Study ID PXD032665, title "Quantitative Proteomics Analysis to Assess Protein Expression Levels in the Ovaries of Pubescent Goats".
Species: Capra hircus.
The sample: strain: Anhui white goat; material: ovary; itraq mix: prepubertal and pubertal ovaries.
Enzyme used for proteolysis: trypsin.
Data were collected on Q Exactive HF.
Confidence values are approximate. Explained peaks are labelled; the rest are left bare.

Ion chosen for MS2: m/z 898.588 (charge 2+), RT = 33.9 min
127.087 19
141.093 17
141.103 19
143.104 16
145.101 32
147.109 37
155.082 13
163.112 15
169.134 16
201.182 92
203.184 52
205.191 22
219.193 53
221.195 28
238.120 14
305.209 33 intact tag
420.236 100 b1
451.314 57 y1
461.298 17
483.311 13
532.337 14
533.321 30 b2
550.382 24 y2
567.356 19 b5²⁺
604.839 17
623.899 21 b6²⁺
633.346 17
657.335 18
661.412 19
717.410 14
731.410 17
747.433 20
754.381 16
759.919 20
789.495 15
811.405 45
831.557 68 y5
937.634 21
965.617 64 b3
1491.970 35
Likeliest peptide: [iTRAQ8plex]-DLK[iTRAQ8plex]PAIVK[iTRAQ8plex]
P(correct): 0.99
Monoisotopic mass: 1795.1699 Da; Share of listed intensity explained: 35%; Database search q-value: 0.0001; Stretches of unproven order: P4-A5